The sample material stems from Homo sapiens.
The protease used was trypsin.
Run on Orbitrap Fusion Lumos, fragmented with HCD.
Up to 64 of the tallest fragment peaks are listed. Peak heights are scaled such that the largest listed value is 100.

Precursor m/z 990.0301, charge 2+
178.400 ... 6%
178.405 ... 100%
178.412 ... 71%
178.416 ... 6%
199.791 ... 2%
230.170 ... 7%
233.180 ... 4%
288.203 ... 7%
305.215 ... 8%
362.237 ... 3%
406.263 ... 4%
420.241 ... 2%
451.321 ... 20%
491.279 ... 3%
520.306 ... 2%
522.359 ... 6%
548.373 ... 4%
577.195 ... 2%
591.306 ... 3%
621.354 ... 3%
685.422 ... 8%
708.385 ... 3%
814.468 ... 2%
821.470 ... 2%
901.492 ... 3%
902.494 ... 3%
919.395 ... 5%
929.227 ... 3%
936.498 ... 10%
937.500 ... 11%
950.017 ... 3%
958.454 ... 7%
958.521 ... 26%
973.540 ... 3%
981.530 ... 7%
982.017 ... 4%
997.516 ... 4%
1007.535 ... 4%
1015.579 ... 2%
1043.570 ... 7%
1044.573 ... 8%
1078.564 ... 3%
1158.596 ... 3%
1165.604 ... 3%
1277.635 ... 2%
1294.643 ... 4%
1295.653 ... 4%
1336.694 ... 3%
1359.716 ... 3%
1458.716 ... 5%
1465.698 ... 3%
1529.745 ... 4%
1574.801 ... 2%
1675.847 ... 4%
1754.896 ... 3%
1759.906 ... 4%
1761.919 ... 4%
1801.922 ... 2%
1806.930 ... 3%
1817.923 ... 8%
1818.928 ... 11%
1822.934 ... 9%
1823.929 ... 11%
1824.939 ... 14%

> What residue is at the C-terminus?
Residue: lysine (K).

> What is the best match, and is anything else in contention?
  [TMTpro]-TNTSLDAASEYAK[TMTpro]	firm

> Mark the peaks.
305.22 → cleaved tag
406.26 → b1
451.32 → y1
520.31 → b2
522.36 → y2
621.35 → b3
685.42 → y3
708.39 → b4
814.47 → y4
821.47 → b5
901.49 → y5
902.49 → y5 M+1
936.50 → b6
937.50 → b6 M+1
981.53 → precursor-NH3 2+
1007.54 → b7
1043.57 → y7
1044.57 → y7 M+1
1078.56 → b8
1158.60 → y8
1165.60 → b9
1294.64 → b10
1295.65 → b10 M+1